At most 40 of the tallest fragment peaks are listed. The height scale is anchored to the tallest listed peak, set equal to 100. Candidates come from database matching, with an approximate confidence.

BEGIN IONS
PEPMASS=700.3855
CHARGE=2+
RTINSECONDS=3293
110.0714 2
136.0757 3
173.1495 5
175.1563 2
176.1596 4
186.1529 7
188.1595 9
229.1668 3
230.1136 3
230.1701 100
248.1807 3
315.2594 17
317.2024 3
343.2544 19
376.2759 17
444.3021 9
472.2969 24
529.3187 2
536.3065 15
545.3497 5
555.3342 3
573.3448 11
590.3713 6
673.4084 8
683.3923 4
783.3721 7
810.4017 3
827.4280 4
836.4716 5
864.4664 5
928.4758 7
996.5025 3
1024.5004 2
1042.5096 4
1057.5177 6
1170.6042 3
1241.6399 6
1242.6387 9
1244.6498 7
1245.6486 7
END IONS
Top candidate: [TMT6plex]-LETQYC[Carbamidomethyl]K[TMT6plex] - 0.99
Modified residues: a TMT 6/10/11-plex tag on the N-terminus, carbamidomethylation on C6 and a TMT 6/10/11-plex tag on K7
Molecular formula: C56[13C]8H104N12[15N]2O18S
Bond coverage: 5 of 6
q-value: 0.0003
Residues whose order the peaks leave open: Q4-Y5
Annotated peaks:
m/z 136.0757: Imm-Y
m/z 230.1136: internal-TQ
m/z 230.1701: intact tag
m/z 315.2594: a(1)
m/z 343.2544: b(1)
m/z 376.2759: y(1)
m/z 444.3021: a(2)
m/z 472.2969: b(2)
m/z 536.3065: y(2)
m/z 545.3497: a(3)
m/z 555.3342: b(3)-H2O
m/z 573.3448: b(3)
m/z 683.3923: b(4)-H2O
m/z 810.4017: y(4)-NH3
m/z 827.4280: y(4)
m/z 836.4716: a(5)
m/z 864.4664: b(5)
m/z 928.4758: y(5)
m/z 996.5025: a(6)
m/z 1024.5004: b(6)
m/z 1057.5177: y(6)

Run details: This sample is of Mus musculus origin. Recorded for this sample: strain: C57BL/6J background; material: hippocampus; time: postnatal day 20; extract: total proteome (phospho-enrichment flow-through), high-pH reversed-phase fraction; tmt mix: 5 control and 5 Ndr1/2 double knockout hippocampi; fraction: high-pH fraction 4. The digesting enzyme was trypsin. Instrument: Orbitrap Eclipse, HCD.